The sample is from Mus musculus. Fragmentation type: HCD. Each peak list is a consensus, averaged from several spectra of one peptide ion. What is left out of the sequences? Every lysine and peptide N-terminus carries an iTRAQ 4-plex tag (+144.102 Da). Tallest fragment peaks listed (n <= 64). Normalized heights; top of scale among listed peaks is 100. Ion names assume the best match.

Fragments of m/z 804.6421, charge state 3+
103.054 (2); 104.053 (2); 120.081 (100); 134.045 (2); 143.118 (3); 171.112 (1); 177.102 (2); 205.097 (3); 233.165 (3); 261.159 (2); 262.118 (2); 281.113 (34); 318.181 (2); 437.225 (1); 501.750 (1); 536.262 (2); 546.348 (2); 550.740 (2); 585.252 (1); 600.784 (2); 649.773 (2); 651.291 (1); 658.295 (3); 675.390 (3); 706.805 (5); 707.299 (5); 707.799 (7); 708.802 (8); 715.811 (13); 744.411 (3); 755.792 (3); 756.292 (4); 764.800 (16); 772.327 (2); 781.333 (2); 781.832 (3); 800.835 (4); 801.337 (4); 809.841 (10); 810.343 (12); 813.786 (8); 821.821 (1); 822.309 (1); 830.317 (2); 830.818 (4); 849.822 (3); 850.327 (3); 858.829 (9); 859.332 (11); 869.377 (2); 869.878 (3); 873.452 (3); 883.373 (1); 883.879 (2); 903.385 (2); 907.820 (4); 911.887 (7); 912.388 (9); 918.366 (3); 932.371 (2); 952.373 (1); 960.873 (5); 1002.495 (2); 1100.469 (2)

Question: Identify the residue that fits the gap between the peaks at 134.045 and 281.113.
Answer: For a gap of 147.068, the match is phenylalanine (F), with residue mass 147.068.

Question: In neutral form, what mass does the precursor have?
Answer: Result 2410.904 Da; calc: (m/z − 1.00728) × 3.

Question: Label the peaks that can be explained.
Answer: 134.045 is y(1) +D, 281.113 is y(2) +F, 546.348 is b(2) +KE, 675.390 is b(3) +E, 1100.469 is b(6) +S[Phospho]EE, 550.740 is b(6)++, 813.786 is b(10)++, 907.820 is b(12)++ +MG, 744.411 is b(4)-H3PO4, 873.452 is b(5)-H3PO4, 1002.495 is b(6)-H3PO4, 501.750 is b(6)-H3PO4++, 585.252 is b(7)-H3PO4++, 649.773 is b(8)-H3PO4++, 764.800 is b(10)-H3PO4++, 830.317 is b(11)-H3PO4++, 858.829 is b(12)-H3PO4++, 932.371 is b(13)-H3PO4++, 960.873 is b(14)-H3PO4++, 143.118 is internal-GL-CO, 171.112 is internal-GL, 177.102 is internal-GF-CO, 205.097 is internal-GF, 233.165 is internal-LF-CO, 261.159 is internal-LF, 262.118 is internal-GFG, 318.181 is internal-FGL, 104.053 is imm(M), 120.081 is imm(F), 830.818 is b(11)-H3PO4++ 13C, 859.332 is b(12)-H3PO4++ 13C

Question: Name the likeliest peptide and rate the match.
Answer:
1. KEES[Phospho]EES[Phospho]EDDMGFGLFD - 0.99